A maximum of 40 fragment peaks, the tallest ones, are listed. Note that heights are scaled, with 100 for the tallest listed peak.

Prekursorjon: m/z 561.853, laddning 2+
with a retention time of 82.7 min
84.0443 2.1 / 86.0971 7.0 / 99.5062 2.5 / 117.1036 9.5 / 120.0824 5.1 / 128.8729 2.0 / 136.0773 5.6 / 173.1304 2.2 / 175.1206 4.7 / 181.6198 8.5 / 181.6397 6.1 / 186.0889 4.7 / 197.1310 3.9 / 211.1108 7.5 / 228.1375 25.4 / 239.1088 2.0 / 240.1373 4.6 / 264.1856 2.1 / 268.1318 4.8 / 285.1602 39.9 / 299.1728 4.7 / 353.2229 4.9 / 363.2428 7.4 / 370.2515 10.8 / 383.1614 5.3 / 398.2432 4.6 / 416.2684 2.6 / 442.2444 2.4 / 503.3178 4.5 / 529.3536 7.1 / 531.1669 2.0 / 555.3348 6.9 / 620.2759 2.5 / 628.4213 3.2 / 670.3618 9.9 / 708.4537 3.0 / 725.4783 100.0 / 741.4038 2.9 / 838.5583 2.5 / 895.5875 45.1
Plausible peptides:
#1 VQGLPVILAGR (99%)
PTMs: none
Monoisotopic mass: 1121.6921 Da
Bonds covered: 7 of 10
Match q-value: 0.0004
Protein: DEAD-box ATP-dependent RNA helicase 35 (RH35, Q9LU46)
Position in protein: 174-184
Taxon: Arabidopsis thaliana
Neutral mass: 1121.691 Da
Cleavage: one end was not made by the enzyme
Residues whose order the peaks leave open: V1-Q2, L8-G10
Peak identities:
725.4783: y7
895.5875: y9
285.1602: b3
228.1375: b2
370.2515: a4
211.1108: b2-NH3
363.2428: y7 2+
529.3536: y5
86.0971: imm. L/I
268.1318: b3-NH3
175.1206: y1
186.0889: int QG
398.2432: b4
197.1310: int PV
628.4213: y6
708.4537: y7-NH3
416.2684: y4
838.5583: y8
84.0443: imm. Q-NH3

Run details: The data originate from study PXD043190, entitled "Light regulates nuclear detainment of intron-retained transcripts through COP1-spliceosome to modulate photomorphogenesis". Biological source: Arabidopsis thaliana. The study asks how light and the E3 ligase COP1 control intron retention and nuclear detainment of intron-retained transcripts through the spliceosome during Arabidopsis seedling photomorphogenesis. For this proteomics part, tagged dominant cop1-6 suppressor proteins (DCS1–DCS6) were immunoprecipitated from overexpression lines, and co-purified proteins were identified to define the DCS interactomes and their links to the spliceosome. Sample conditions: genotype: DCS2 overexpression (YFP tag); treatment: immunoprecipitation bait DCS2 (YFP tag). The proteins underwent trypsin digestion. MS/MS on Orbitrap Fusion, fragmentation by HCD.